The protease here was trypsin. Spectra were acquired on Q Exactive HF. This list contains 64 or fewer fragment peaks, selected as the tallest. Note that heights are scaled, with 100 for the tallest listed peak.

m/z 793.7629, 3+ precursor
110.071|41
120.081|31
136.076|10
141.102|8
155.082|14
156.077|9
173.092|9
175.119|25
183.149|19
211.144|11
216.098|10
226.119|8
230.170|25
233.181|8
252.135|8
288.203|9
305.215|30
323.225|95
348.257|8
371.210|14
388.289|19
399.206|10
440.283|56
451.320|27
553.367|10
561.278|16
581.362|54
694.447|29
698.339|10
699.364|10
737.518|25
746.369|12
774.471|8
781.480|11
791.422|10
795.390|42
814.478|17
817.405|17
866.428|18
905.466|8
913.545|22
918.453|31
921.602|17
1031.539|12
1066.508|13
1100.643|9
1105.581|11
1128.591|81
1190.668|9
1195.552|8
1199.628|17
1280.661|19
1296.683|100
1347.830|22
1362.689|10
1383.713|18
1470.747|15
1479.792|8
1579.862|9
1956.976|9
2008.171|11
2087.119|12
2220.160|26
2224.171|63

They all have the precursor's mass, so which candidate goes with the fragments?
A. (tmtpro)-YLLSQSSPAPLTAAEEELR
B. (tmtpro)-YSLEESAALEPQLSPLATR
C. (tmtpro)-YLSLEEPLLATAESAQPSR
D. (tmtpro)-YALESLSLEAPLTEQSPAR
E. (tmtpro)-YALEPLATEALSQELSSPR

Answer: A, (tmtpro)-YLLSQSSPAPLTAAEEELR. Tally of matched b and y ions: 14 for A, 1 for B, 3 for C, 1 for D and 1 for E.

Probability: 0.99
Assignments:
mz,ion
136.076,imm Y
175.119,y(1)
288.203,y(2)
305.215,whole tag
440.283,a(1)
553.367,a(2)
581.362,b(2)
694.447,b(3)
746.369,y(6)
781.480,b(4)
817.405,y(7)
918.453,y(8)
1031.539,y(9)
1128.591,y(10)
1199.628,y(11)
1296.683,y(12)
1383.713,y(13)
1470.747,y(14)